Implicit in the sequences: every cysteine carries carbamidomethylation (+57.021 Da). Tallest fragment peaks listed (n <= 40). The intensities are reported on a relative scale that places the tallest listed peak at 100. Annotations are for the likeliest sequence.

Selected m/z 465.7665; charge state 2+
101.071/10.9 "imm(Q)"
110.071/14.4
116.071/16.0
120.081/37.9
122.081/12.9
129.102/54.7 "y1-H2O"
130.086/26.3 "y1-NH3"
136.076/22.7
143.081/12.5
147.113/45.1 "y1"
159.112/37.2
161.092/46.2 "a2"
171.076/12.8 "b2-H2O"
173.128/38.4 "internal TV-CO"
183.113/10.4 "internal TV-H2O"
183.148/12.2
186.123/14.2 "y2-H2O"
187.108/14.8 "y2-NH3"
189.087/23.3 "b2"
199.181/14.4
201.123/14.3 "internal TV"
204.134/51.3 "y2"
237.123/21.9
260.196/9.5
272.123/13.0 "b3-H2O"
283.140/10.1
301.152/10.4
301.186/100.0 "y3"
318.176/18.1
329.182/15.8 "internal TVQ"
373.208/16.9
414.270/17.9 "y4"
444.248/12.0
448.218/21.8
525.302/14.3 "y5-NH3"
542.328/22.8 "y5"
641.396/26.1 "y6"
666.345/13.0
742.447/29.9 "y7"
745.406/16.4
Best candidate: TSTVQLPGK (almost certain)
Modifications: none
Theoretical neutral mass: 929.5182 Da
Precursor error: +0.3 ppm
Share of listed intensity explained: 65%
Protein: Retinol dehydrogenase 11 (RDH11, Q8TC12)
Organism: Homo sapiens
Measured neutral mass: 929.518 Da

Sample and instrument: Source species: Homo sapiens. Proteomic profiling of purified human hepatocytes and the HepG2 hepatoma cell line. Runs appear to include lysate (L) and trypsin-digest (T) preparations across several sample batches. Sample details: method: Q Exactive, LC-MS/MS. Ions fragmented via HCD.